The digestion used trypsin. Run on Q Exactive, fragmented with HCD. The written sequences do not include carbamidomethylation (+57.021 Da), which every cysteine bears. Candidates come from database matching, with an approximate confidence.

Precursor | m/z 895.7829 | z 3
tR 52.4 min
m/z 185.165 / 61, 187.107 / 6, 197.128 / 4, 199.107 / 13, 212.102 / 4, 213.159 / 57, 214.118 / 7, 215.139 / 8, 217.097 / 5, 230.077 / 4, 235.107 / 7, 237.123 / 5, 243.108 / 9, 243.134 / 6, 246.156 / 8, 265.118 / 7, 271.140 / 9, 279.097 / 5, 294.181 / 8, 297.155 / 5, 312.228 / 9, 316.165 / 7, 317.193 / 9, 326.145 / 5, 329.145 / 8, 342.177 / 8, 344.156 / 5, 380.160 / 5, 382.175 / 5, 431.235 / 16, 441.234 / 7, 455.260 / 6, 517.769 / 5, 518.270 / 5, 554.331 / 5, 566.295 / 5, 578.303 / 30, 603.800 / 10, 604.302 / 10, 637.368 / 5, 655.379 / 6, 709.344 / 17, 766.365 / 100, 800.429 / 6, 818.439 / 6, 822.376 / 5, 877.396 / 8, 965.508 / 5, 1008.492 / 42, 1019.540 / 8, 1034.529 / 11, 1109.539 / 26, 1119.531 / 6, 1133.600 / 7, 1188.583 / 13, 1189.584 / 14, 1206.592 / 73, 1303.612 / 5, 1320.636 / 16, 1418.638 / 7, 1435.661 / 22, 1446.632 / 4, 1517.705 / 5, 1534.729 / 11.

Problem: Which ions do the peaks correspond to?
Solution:
m/z 246.156: y2
m/z 317.193: y3
m/z 431.235: y4
m/z 578.303: y5
m/z 709.344: y6
m/z 766.365: y7
m/z 1008.492: y9
m/z 1109.539: y10
m/z 1206.592: y11
m/z 603.800: y11^2
m/z 1320.636: y12
m/z 1435.661: y13
m/z 1534.729: y14
m/z 213.159: b2
m/z 312.228: b3
m/z 554.331: b6
m/z 655.379: b7
m/z 818.439: b8
m/z 965.508: b9
m/z 877.396: y8-H2O
m/z 1188.583: y11-H2O
m/z 1303.612: y12-NH3
m/z 1418.638: y13-NH3
m/z 1517.705: y14-NH3
m/z 637.368: b7-H2O
m/z 800.429: b8-H2O
m/z 1034.529: b10-H2O
m/z 1133.600: b11-H2O
m/z 185.165: a2
m/z 187.107: int. SV
m/z 197.128: int. TL-H2O
m/z 199.107: int. PT
m/z 212.102: int. NP
m/z 214.118: int. VN
m/z 215.139: int. TL
m/z 217.097: int. FS-H2O
m/z 230.077: int. DN
m/z 235.107: int. FS
m/z 237.123: int. TY-CO
m/z 243.108: int. NGA
m/z 243.134: int. LE
m/z 265.118: int. TY
m/z 271.140: int. VNG
m/z 329.145: int. VDN
m/z 342.177: int. VNGA
m/z 344.156: int. NGAT
m/z 441.234: int. PTLE
m/z 604.302: y11^2+i
m/z 1189.584: y11-H2O+i

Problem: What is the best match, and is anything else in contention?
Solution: VIVNGATYFSVVDNPTLEGMFNAAR, firm, 99%

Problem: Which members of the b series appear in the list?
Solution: b2, b3, b6, b7, b8 and b9.

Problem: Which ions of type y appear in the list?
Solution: y2, y3, y4, y5, y6, y7, y9, y10, y11, y12, y13 and y14.